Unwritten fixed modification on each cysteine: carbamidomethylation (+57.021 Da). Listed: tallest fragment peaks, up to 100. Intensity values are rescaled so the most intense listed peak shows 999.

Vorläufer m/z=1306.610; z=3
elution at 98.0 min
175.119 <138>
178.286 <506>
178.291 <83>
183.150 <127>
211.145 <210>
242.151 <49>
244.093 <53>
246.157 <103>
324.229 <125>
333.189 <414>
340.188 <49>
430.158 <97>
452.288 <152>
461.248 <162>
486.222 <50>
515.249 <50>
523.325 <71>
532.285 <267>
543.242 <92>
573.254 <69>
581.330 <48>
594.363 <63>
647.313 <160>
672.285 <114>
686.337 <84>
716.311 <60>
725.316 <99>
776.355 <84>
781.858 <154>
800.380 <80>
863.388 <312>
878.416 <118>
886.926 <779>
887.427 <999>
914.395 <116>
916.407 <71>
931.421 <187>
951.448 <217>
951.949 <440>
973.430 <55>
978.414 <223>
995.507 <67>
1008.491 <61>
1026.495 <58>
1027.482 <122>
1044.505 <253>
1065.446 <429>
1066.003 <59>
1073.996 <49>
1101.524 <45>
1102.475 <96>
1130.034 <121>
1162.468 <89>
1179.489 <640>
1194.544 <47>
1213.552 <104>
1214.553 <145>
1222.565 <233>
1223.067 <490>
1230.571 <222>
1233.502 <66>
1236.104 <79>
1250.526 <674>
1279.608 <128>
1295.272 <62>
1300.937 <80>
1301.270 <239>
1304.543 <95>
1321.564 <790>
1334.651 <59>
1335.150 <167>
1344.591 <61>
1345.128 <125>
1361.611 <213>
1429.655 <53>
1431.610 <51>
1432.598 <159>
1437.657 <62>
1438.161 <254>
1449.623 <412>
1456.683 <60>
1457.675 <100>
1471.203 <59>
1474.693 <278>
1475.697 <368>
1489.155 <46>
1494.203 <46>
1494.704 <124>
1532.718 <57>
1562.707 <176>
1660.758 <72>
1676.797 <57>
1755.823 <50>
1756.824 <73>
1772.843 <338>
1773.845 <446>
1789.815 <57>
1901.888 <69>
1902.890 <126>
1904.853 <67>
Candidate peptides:
1. LSNDE(+14.02)LNMLGEMIGEQDIEPLLQAANSDSEDAQSAR - about even
2. LSND(+14.02)ELNMLGEMIGEQDIEPLLQAANSDSEDAQSAR - less likely
Same sequence; the site is what is uncertain.
Organism: Escherichia coli
Neutral mass: 3916.808 Da
Fragment assignments, taking the likeliest candidate: 175.12 = y1 | 246.16 = y2 | 333.19 = y3 | 461.25 = y4 | 532.29 = y5 | 647.31 = y6 | 776.36 = y7 | 863.39 = y8 | 978.41 = y9 | 1065.45 = y10 | 1179.49 = y11 | 1250.53 = y12 | 1321.56 = y13 | 1449.62 = y14 | 725.32 = y14^2 | 1562.71 = y15 | 781.86 = y15^2 | 1772.84 = y17 | 886.93 = y17^2 | 1901.89 = y18 | 951.45 = y18^2 | 1222.57 = y23^2 | 1437.66 = y27^2 | 1494.20 = y28^2 | 573.25 = b5 | 686.34 = b6 | 800.38 = b7 | 931.42 = b8 | 1044.51 = b9 | 1101.52 = b10 | 1230.57 = b11 | 1361.61 = b12 | 1474.69 = b13 | 1660.76 = b15 | 1162.47 = y11-NH3 | 1233.50 = y12-NH3 | 1304.54 = y13-NH3 | 1431.61 = y14-H2O | 1432.60 = y14-NH3 | 716.31 = y14-H2O^2 | 1755.82 = y17-NH3 | 878.42 = y17-NH3^2 | 914.40 = b8-NH3 | 1026.50 = b9-H2O | 1027.48 = b9-NH3 | 1213.55 = b11-NH3 | 1344.59 = b12-NH3 | 1456.68 = b13-H2O | 1457.68 = b13-NH3 | 1300.94 = parent-NH3^3 | 183.15 = internal PL-CO | 211.15 = internal PL | 242.15 = internal LQ | 244.09 = internal QD | 324.23 = internal PLL | 340.19 = internal IEP | 430.16 = internal GEQD | 452.29 = internal PLLQ | 486.22 = internal NDE(+14.02)L | 523.33 = internal PLLQA | 594.36 = internal PLLQAA | 887.43 = y17^2+i | 951.95 = y18^2+i | 1214.55 = b11-NH3+i | 1223.07 = y23^2+i | 1301.27 = parent-NH3^3+i | 1475.70 = b13+i | 1494.70 = y28^2+i | 1756.82 = y17-NH3+i | 1773.85 = y17+i | 1902.89 = y18+i

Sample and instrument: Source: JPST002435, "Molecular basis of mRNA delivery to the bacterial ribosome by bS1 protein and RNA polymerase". organism=Escherichia coli. The study examines how the 30S ribosomal subunit is recruited to mRNAs by ribosomal protein bS1 and RNA polymerase, combining cryo-EM, single-molecule fluorescence and whole-cell cross-linking mass spectrometry. These runs are peptide size-exclusion fractions of one cross-linked E. coli sample enriched by RNA polymerase (RpoB) pull-down, each injected once or twice. Sample conditions: fraction: peptide SEC fraction 6. Digestion of the proteins employed trypsin. Instrument: Orbitrap Fusion Lumos (fragmentation by HCD).